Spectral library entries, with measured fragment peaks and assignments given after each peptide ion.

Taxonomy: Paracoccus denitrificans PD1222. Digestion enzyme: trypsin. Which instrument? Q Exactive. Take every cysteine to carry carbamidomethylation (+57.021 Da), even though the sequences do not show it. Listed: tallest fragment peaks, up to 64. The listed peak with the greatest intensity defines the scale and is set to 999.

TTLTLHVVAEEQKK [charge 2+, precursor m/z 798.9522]
129.102, 999 [y1-H2O+]
1067.583, 960 [y9+]
831.458, 915 [y7+]
930.526, 666 [y8+]
399.223, 535 [b4-H2O+]
766.446, 523 [b7+]
667.372, 507 [b6+]
732.388, 404 [y6+]
298.175, 393 [b3-H2O+]
275.208, 362 [y2+]
110.072, 355 [imm H]
203.102, 348 [b2+]
147.113, 343 [y1+]
1180.668, 336 [y10+]
865.513, 330 [b8+]
175.119, 324
417.234, 297 [b4+]
240.134, 170
534.298, 168 [y9++]
1383.711, 161
237.134, 161 [internal-HV]
532.306, 159 [y4+]
639.381, 158 [a6+]
197.103, 156
214.129, 150
512.307, 149 [b5-H2O+]
403.268, 149 [y3+]
790.431, 144 [parent-NH3++]
641.364, 144 [y11++]
130.087, 124 [y1-NH3+]
590.838, 122 [y10++]
1194.641, 119 [b11+]
1322.688, 115 [b12+]
215.139, 114 [internal-TL]
789.940, 113 [parent-H2O++]
494.303, 100
649.371, 98 [b6-H2O+]
263.107, 94
185.092, 94 [b2-H2O+]
316.187, 91 [b3+]
300.158, 86 [internal-VAE]
257.160, 85 [internal-QK]
Estimated probability: 99%

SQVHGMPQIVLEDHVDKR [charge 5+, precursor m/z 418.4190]
303.214, 999 [y2+]
527.330, 617
506.265, 566 [y8++]
640.287, 553 [b6+]
175.119, 453 [y1+]
865.400, 317 [b8+]
226.119, 280 [internal-PQ]
377.687, 237
709.315, 172
555.799, 171 [y9++]
433.203, 166 [b8++]
654.369, 156 [y5+]
155.082, 153
449.723, 153 [y7++]
327.688, 148 [y5++]
185.165, 146 [internal-IV-CO]
249.160, 146
769.398, 128 [y6+]
385.202, 126 [y6++]
440.719, 125 [y7-H2O++]
582.335, 123
517.312, 119 [y4+]
470.310, 102
706.388, 100
690.395, 98
215.175, 97
215.140, 97 [internal-LE-CO]
152.071, 93
594.248, 90
898.436, 89 [y7+]
509.250, 84 [b5+]
352.160, 83 [internal-DHV]
282.648, 80
253.094, 80 [internal-DH]
468.291, 73
369.175, 72 [b7++]
674.373, 68
216.098, 65 [b2+]
498.261, 64
688.378, 64
808.383, 62
235.658, 61
578.221, 59
367.682, 58
612.294, 58 [a6+]
569.332, 55
213.159, 54 [internal-IV]
495.221, 53 [internal-LEDH]
737.343, 52 [b7+]
243.134, 51 [internal-LE]
425.196, 50 [internal-VHGM]
596.230, 50
716.374, 48
467.234, 47
754.371, 47
197.128, 45
320.648, 43 [b6++]
257.160, 43
294.181, 41
424.689, 41 [b8-NH3++]
650.312, 41
158.092, 40 [y1-NH3+]
374.258, 40
265.155, 40
Estimated probability: 99%

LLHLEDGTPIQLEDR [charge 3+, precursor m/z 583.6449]
660.332, 999 [y5+]
183.149, 670 [internal-PI-CO]
175.119, 602 [y1+]
532.274, 549 [y4+]
159.092, 418
879.458, 415 [b8+]
870.470, 409 [y7+]
861.446, 388 [b8-H2O+]
569.307, 344
290.146, 314 [y2+]
773.420, 311 [y6+]
643.309, 306 [y5-NH3+]
364.235, 303 [b3+]
435.739, 285 [y7++]
812.423, 284
169.098, 256
741.393, 255
419.189, 250 [y3+]
670.357, 227
642.322, 208 [y5-H2O+]
211.144, 197 [internal-PI]
136.076, 187
201.124, 183
141.103, 179
998.511, 164
355.177, 154
778.409, 148 [b7+]
835.432, 146
199.181, 145 [a2+]
339.204, 138 [internal-PIQ]
197.128, 135
251.150, 134 [internal-LH]
721.383, 132 [b6+]
426.215, 128
129.103, 125
321.664, 107 [y5-H2O++]
431.228, 97 [b8-H2O++]
215.140, 90 [internal-LE-CO]
258.125, 87 [y4-NH3++]
159.078, 80 [internal-GT]
130.065, 56
158.094, 56 [y1-NH3+]
824.430, 54
466.257, 54
127.087, 54
185.165, 54
477.317, 54 [b4+]
329.161, 53
169.134, 51
273.120, 51 [y2-NH3+]
155.082, 49
738.382, 48
606.363, 47 [b5+]
479.757, 47 [b9-H2O++]
131.082, 47 [internal-GT-CO]
143.118, 44
417.231, 43
243.134, 43 [internal-LE]
852.460, 43 [y7-H2O+]
635.283, 42
147.113, 39
1069.539, 38
225.123, 38 [internal-LE-H2O]
851.467, 37 [a8+]
Estimated probability: 99%

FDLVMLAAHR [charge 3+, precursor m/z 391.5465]
120.081, 999 [imm F]
149.024, 650
86.097, 344 [imm L/I]
454.253, 288 [y4+]
698.378, 251 [y6+]
567.337, 224 [y5+]
229.118, 162 [internal-DL]
201.124, 161 [internal-DL-CO]
185.165, 155 [internal-LV-CO]
175.119, 153 [y1+]
167.034, 131
383.215, 119 [y3+]
235.108, 101 [a2+]
263.103, 99 [b2+]
217.098, 98
104.053, 98 [imm M]
213.160, 84 [internal-LV]
328.187, 76 [internal-DLV]
203.122, 71 [internal-VM-CO]
797.443, 66 [y7+]
376.187, 63 [b3+]
217.137, 62 [internal-ML-CO]
312.178, 46 [y2+]
155.118, 45
231.117, 44 [internal-VM]
191.118, 35
227.630, 31 [y4++]
103.055, 30
349.692, 28 [y6++]
110.072, 23 [imm H]
437.226, 23 [y4-NH3+]
295.153, 21 [y2-NH3+]
245.132, 20 [internal-ML]
344.201, 19 [internal-LVM]
475.256, 19 [b4+]
284.172, 19 [y5++]
399.228, 10 [y7++]
Estimated probability: 99%

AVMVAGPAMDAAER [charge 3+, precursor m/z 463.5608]
104.053, 999 [imm M]
143.118, 813 [a2+]
561.263, 608 [y5+]
360.029, 596
175.119, 520 [y1+]
171.113, 460 [b2+]
446.232, 433 [y4+]
203.121, 380 [internal-VM-CO]
430.091, 337
692.303, 288 [y6+]
361.027, 286
120.081, 265
570.375, 260
359.028, 257
885.516, 253
263.139, 221
375.199, 218 [y3+]
988.452, 201 [y10+]
302.153, 192 [b3+]
683.458, 182
763.339, 179 [y7+]
201.087, 177 [internal-AE]
155.081, 176 [internal-GP]
189.070, 170
231.117, 168 [internal-VM]
475.228, 162
113.071, 157
333.189, 153
129.102, 153
431.088, 148
917.420, 143 [y9+]
637.335, 138
226.118, 132 [internal-AGP]
513.350, 129
543.305, 119
110.071, 118
260.105, 114
161.075, 109
529.285, 108 [b6+]
175.091, 108
517.312, 103
430.702, 103 [y8++]
169.097, 102 [internal-PA]
173.092, 99 [internal-AE-CO]
257.132, 99
1085.591, 99
860.394, 96 [y8+]
1014.549, 96
798.484, 95
127.087, 89 [internal-GP-CO]
443.261, 88
147.113, 81
102.056, 77 [imm E]
134.045, 77
201.123, 75
115.087, 75
158.100, 74
410.707, 73
136.076, 70
342.232, 64
446.122, 62
342.019, 60
430.213, 58
155.118, 58
Estimated probability: 99%